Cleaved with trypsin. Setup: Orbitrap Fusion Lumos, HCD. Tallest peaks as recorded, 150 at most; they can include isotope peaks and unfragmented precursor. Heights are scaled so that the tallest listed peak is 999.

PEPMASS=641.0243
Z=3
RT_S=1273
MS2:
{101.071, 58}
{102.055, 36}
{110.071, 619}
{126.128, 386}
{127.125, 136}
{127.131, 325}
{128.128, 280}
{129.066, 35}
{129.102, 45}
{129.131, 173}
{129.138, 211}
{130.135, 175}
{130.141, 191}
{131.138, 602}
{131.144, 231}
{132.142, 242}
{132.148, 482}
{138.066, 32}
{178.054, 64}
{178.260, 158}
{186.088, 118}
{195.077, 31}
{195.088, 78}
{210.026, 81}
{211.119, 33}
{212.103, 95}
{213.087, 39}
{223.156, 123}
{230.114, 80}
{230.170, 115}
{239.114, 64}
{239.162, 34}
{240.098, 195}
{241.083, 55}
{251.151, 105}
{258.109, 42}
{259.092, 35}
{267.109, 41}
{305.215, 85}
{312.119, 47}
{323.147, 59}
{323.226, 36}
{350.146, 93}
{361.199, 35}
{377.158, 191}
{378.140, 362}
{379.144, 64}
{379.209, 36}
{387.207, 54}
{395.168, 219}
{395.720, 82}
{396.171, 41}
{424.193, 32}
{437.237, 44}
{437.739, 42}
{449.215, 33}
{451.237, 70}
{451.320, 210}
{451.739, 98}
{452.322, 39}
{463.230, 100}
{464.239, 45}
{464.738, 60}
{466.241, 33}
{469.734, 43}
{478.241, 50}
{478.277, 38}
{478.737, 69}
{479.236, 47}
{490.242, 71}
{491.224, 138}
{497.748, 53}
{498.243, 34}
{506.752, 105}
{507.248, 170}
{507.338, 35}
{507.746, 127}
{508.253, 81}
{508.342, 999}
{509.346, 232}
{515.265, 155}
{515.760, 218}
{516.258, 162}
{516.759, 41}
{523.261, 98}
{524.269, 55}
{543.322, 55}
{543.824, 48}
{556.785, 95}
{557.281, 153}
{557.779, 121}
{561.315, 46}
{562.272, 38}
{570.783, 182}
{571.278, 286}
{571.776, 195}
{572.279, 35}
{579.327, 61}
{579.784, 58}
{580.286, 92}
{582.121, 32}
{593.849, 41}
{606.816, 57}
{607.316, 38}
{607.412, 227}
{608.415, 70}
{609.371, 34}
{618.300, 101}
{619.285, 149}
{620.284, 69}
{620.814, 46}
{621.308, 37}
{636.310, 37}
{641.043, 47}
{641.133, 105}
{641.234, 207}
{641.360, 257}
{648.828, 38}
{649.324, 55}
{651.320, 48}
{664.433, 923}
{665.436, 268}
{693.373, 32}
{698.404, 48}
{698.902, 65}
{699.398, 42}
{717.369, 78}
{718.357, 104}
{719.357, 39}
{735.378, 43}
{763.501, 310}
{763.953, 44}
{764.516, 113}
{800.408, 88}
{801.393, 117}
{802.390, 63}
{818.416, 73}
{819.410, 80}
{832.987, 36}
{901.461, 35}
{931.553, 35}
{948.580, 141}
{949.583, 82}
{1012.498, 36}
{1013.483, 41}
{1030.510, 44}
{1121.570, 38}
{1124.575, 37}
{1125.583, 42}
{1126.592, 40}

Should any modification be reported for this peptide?
Yes, this peptide has a TMTpro tag on K15.

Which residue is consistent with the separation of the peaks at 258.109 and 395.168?
The difference is 137.059, which corresponds to histidine (H), residue mass 137.059.

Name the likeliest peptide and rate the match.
{"QEHIQVTHGQVGVGK[TMTpro]": "very strong"}

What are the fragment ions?
101.071 = a1; 102.055 = imm E; 110.071 = imm H; 126.128 = reporter; 127.125 = reporter; 127.131 = reporter; 128.128 = reporter; 129.131 = reporter; 129.138 = reporter; 130.135 = reporter; 130.141 = reporter; 131.138 = reporter; 131.144 = reporter; 132.142 = reporter; 132.148 = reporter; 186.088 = int(GQ); 195.088 = int(HG); 211.119 = int(TH-CO); 223.156 = int(HI-CO); 230.114 = a2; 239.114 = int(TH); 240.098 = b2-H2O; 241.083 = b2-NH3; 251.151 = int(HI); 258.109 = b2; 267.109 = int(EH); 305.215 = tag ion; 323.147 = int(HGQ); 377.158 = b3-H2O; 378.140 = b3-NH3; 379.144 = b3-NH3 M+1; 379.209 = int(HIQ); 395.168 = b3; 396.171 = b3 M+1; 424.193 = int(THGQ); 451.320 = y1; 452.322 = y1 M+1; 466.241 = int(QVTH); 478.241 = b8-H2O²⁺; 478.277 = int(HIQV); 478.737 = b8-NH3²⁺; 479.236 = b8-NH3²⁺ M+1; 490.242 = b4-H2O; 491.224 = b4-NH3; 506.752 = b9-H2O²⁺; 507.248 = b9-NH3²⁺; 507.746 = b9-NH3²⁺ M+1; 508.253 = int(EHIQ); 508.342 = y2; 509.346 = y2 M+1; 515.760 = b9²⁺; 516.258 = b9²⁺ M+1; 516.759 = b9²⁺ M+2; 543.322 = y8²⁺; 543.824 = y8²⁺ M+1; 570.783 = b10-H2O²⁺; 571.278 = b10-NH3²⁺; 571.776 = b10-NH3²⁺ M+1; 572.279 = b10-NH3²⁺ M+2; 579.784 = b10²⁺; 593.849 = y9²⁺; 607.412 = y3; 608.415 = y3 M+1; 618.300 = b5-H2O; 619.285 = b5-NH3; 620.284 = b5-NH3 M+1; 620.814 = b11-NH3²⁺; 636.310 = b5; 648.828 = b12-H2O²⁺; 649.324 = b12-NH3²⁺; 664.433 = y4; 665.436 = y4 M+1; 698.404 = y11-H2O²⁺; 698.902 = y11-NH3²⁺; 699.398 = y11-NH3²⁺ M+1; 717.369 = b6-H2O; 718.357 = b6-NH3; 719.357 = b6-NH3 M+1; 735.378 = b6; 763.501 = y5; 763.953 = y12²⁺; 818.416 = b7-H2O; 931.553 = y7-NH3; 948.580 = y7; 949.583 = y7 M+1; 1012.498 = b9-H2O; 1013.483 = b9-NH3; 1030.510 = b9

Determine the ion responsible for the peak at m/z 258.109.
Assignment for m/z 258.109: b2, i.e. the first 2 residues (QE), charge 1+.

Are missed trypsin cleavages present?
None.

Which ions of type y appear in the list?
y1, y2, y3, y4, y5, y7, y8, y9 and y12.

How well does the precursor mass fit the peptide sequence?
Calculation gives m/z 641.0240, hence an error of +0.5 ppm.